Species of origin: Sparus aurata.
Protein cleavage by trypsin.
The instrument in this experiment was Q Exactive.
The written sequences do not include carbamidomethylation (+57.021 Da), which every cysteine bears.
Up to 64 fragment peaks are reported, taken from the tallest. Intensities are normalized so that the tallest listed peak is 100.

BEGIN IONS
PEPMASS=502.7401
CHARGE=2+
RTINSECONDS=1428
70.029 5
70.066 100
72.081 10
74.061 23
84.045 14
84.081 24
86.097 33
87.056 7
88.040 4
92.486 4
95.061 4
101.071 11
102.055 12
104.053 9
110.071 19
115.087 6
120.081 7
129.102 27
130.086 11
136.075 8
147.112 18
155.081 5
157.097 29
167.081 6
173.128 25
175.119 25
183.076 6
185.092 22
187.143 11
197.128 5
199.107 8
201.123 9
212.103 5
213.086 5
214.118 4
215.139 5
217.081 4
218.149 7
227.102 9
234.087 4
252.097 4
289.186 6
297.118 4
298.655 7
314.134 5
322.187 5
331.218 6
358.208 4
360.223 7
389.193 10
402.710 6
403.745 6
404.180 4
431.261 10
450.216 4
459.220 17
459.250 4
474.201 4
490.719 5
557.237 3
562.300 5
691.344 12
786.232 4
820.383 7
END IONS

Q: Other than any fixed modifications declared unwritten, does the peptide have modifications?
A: Nope.

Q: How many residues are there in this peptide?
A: Its length is 10 residues.

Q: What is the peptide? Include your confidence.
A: SPEEMAAAAK, probability 0.99

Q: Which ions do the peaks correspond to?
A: immonium P 70.066, immonium E-H2O 84.045, immonium K-NH3 84.081, immonium E 102.055, immonium M 104.053, y1-H2O 129.102, y1-NH3 130.086, y1 147.112, a2 157.097, b2-H2O 167.081, b2 185.092, int(PE-CO) 199.107, y2-NH3 201.123, int(AAA) 214.118, y2 218.149, int(PE) 227.102, y3 289.186, b3 314.134, y4 360.223, y5 431.261, y9-H2O++ 450.216, y9++ 459.220, y6 562.300, y7 691.344, y8 820.383

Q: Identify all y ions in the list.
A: y1, y2, y3, y4, y5, y6, y7, y8 and y9.